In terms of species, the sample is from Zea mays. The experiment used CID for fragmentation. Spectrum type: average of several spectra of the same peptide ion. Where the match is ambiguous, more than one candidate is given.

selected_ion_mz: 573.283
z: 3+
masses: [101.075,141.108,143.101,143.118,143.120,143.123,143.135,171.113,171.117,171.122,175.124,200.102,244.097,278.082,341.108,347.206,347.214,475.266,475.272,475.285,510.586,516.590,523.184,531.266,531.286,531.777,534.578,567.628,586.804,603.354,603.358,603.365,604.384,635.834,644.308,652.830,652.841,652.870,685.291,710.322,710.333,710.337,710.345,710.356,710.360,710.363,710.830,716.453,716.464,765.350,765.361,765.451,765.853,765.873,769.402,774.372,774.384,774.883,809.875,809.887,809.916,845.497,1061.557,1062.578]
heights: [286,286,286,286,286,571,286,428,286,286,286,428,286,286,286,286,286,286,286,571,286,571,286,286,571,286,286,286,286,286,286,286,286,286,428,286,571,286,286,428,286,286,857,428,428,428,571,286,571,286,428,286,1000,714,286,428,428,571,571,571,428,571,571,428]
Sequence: VAQDNESEELKQTAR
Confidence in the match: 99%
Competing matches: n/a
Mods: none | Formula: C69H116N22O29 | Calculated mass: 1716.8279 Da | Cleavages seen: 11 of 14
Marked peaks: 143.118 -> a2 | 171.113 -> b2 | 175.124 -> y1 | 347.206 -> y3 | 475.266 -> y4 | 516.590 -> y13(3+) | 531.286 -> y9(2+) | 567.628 -> parent-NH3(3+) | 586.804 -> y10-H2O(2+) | 603.358 -> y5 | 644.308 -> y11-NH3(2+) | 652.830 -> y11(2+) | 710.337 -> y12(2+) | 716.453 -> y6 | 765.361 -> y13-H2O(2+) | 765.853 -> y13-NH3(2+) | 765.873 -> y13-H2O(2+) iso1 | 774.372 -> y13(2+) | 774.883 -> y13(2+) iso1 | 809.887 -> y14(2+) | 845.497 -> y7 | 1061.557 -> y9 | 1062.578 -> y9 iso1